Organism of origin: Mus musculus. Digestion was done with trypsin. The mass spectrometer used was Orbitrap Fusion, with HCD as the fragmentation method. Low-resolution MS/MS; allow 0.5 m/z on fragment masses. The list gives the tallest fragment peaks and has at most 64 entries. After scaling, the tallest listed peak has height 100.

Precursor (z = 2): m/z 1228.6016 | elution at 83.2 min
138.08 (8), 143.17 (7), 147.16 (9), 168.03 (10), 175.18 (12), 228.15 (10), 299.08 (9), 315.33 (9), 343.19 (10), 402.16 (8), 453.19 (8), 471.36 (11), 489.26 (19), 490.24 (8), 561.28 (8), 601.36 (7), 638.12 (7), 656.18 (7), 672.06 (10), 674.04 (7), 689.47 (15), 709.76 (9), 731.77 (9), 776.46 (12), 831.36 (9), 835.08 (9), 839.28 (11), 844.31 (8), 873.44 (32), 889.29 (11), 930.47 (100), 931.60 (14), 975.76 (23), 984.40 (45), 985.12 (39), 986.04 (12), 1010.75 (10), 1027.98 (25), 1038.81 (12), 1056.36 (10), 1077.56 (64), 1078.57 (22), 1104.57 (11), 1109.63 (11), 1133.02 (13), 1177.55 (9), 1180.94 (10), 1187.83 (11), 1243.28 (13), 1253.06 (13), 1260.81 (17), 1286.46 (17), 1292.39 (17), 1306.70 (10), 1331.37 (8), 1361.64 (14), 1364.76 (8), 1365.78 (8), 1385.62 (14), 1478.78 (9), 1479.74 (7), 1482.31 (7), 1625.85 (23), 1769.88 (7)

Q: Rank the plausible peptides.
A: SSGLGSPTGSFNSTVFGPSSLNSLR
Estimated confidence: high, 99%
Next best: none found

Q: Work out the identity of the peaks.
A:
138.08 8 ?
143.17 7 ?
147.16 9 a2
168.03 10 ?
175.18 12 y1 or b2
228.15 10 ?
299.08 9 ?
315.33 9 ?
343.19 10 ?
402.16 8 b5
453.19 8 ?
471.36 11 y4-H2O or b6-H2O
489.26 19 b6 or y4
490.24 8 ?
561.28 8 ?
601.36 7 ?
638.12 7 ?
656.18 7 ?
672.06 10 ?
674.04 7 y13-H2O++
689.47 15 y6
709.76 9 ?
731.77 9 ?
776.46 12 y7
831.36 9 b10
835.08 9 ?
839.28 11 ?
844.31 8 ?
873.44 32 y8
889.29 11 ?
930.47 100 y9
931.60 14 y9 isotope
975.76 23 ?
984.40 45 y19++
985.12 39 ?
986.04 12 ?
1010.75 10 ?
1027.98 25 y20++
1038.81 12 ?
1056.36 10 ?
1077.56 64 y10
1078.57 22 y10 isotope
1104.57 11 ?
1109.63 11 ?
1133.02 13 ?
1177.55 9 ?
1180.94 10 ?
1187.83 11 ?
1243.28 13 ?
1253.06 13 ?
1260.81 17 ?
1286.46 17 ?
1292.39 17 ?
1306.70 10 ?
1331.37 8 ?
1361.64 14 b15-H2O
1364.76 8 y13
1365.78 8 y13 isotope
1385.62 14 ?
1478.78 9 y14
1479.74 7 y14 isotope
1482.31 7 ?
1625.85 23 y15
1769.88 7 y17

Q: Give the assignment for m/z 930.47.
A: m/z: 930.47 | Ion: y9 | Description: the last 9 residues (GPSSLNSLR), charge 1+